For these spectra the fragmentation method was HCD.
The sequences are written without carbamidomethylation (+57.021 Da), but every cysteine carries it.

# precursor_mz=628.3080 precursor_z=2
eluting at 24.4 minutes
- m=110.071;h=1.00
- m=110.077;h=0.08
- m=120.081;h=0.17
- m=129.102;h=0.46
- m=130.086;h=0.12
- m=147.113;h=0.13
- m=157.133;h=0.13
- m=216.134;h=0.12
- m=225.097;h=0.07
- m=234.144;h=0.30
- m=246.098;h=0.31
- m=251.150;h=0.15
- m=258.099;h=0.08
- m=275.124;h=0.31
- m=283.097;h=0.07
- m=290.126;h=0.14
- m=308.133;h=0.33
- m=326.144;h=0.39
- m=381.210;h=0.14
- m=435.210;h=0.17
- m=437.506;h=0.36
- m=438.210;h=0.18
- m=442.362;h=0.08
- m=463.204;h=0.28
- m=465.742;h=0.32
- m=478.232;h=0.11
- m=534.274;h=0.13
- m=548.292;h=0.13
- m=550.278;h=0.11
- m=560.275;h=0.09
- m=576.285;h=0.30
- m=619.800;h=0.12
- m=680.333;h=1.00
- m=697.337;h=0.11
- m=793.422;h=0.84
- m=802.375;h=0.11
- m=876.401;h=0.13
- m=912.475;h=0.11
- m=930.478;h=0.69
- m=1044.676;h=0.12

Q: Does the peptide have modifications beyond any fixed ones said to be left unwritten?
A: None.

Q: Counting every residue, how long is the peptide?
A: Its length is 11 residues.

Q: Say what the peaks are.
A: 147.113 is y1+ +K; 234.144 is y2+ +S; 381.210 is y3+ +F; 680.333 is y6+ +GQN; 793.422 is y7+ +L; 930.478 is y8+ +H; 465.742 is y8++; 534.274 is y9++ +H; 326.144 is b3+ +TSH; 463.204 is b4+ +H; 576.285 is b5+ +L; 438.210 is b8++ +GQN; 129.102 is y1-H2O+; 130.086 is y1-NH3+; 216.134 is y2-H2O+; 478.232 is y4-NH3+; 912.475 is y8-H2O+; 308.133 is b3-H2O+; 435.210 is a4+; 548.292 is a5+; 619.800 is prec-NH3++; 225.097 is int. SH; 251.150 is int. HL; 275.124 is int. HH; 110.071 is imm. H; 120.081 is imm. F

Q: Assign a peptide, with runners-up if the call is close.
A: TSHHLGQNFSK
Confidence in the match: 99%

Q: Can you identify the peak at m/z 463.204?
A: m/z: 463.204 | Ion: b4+ | Description: the first 4 residues (TSHH), charge 1+